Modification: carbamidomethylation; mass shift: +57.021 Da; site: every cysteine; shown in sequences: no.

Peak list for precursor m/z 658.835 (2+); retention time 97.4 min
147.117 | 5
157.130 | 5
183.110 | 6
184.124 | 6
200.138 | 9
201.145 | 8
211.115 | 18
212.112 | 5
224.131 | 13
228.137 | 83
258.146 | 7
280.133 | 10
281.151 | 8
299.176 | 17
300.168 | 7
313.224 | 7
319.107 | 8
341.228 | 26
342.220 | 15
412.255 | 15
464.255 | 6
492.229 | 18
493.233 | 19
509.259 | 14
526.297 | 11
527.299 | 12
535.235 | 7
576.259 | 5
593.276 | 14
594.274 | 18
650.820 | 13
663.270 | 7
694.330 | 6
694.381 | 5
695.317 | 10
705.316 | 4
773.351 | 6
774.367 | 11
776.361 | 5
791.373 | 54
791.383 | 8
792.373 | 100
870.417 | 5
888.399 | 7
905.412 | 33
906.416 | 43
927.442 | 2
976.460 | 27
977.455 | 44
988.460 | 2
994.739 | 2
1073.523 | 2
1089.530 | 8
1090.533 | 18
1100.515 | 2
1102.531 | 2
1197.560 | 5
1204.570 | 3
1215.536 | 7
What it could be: {"LNIANPTTGCQK": "99%"}
Modifications: only the fixed ones
Elemental formula: C54H93N17O19S
Theoretical neutral mass: 1315.6554 Da
Share of listed intensity explained: 37%
Cleavages seen: 7 of 11
Annotated peaks: 228.137 b2+; 791.373 y7+; 905.412 y8+; 976.460 y9+; 492.229 y4+; 412.255 b4+; 593.276 y5+; 526.297 b5+; 200.138 a2+; 319.107 TGC internal; 1089.530 y10+; 888.399 y8-NH3+; 258.146 y2-NH3+; 313.224 a3+; 694.330 y6+; 773.351 y7-H2O+

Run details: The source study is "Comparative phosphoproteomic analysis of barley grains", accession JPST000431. Experimental condition: organism: Hordeum vulgare; material: seed embryo; extract: phosphopeptide enrichment (HAMMOC). The digestion used trypsin. The instrument in this experiment was TripleTOF 5600.